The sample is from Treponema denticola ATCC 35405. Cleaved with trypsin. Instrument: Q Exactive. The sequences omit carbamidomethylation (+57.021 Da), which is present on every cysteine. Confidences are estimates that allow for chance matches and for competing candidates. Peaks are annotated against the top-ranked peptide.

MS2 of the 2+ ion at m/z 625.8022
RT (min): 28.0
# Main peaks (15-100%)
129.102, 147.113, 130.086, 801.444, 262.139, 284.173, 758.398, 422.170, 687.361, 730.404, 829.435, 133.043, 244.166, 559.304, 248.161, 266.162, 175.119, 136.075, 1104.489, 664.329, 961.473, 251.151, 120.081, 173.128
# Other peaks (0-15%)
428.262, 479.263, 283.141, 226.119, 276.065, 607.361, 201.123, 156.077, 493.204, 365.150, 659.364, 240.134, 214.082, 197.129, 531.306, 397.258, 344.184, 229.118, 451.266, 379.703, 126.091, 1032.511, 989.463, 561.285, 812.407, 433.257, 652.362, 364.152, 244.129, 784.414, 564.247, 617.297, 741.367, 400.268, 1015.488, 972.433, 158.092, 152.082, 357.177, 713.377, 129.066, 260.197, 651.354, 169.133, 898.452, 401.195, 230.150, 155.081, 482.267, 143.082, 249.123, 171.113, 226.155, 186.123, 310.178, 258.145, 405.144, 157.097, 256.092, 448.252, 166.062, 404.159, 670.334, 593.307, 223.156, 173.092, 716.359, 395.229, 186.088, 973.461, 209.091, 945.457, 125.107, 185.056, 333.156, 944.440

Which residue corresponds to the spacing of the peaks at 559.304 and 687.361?
Gap 128.057: glutamine (Q), residue mass 128.059.

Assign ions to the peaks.
* 129.102 = y1-H2O
* 130.086 = y1-NH3
* 133.043 = imm C(cam)
* 147.113 = y1
* 244.129 = y2-H2O
* 262.139 = y2
* 344.184 = b6 2+
* 379.703 = b7 2+
* 400.268 = a4
* 404.159 = y3-H2O
* 405.144 = y3-NH3
* 422.170 = y3
* 428.262 = b4
* 493.204 = y4
* 531.306 = a5
* 559.304 = b5
* 564.247 = y5
* 659.364 = a6
* 670.334 = b6-NH3
* 687.361 = b6
* 730.404 = a7
* 741.367 = b7-NH3
* 758.398 = b7
* 801.444 = a8
* 812.407 = b8-NH3
* 829.435 = b8
* 961.473 = a9
* 972.433 = b9-NH3
* 989.463 = b9
* 1104.489 = b10

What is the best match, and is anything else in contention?
- RGTIMQAACDK: 0.99

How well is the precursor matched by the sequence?
By calculation the m/z is 625.8026, which means an error of -0.7 ppm.

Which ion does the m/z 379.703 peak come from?
m/z 379.703 is due to b7 2+, that is, the first 7 residues (RGTIMQA), charge 2+.

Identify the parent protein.
Malonyl CoA-acyl carrier protein transacylase (TDE_0601, Q73Q43), residues 116 to 126.

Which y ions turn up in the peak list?
y1, y2, y3, y4 and y5.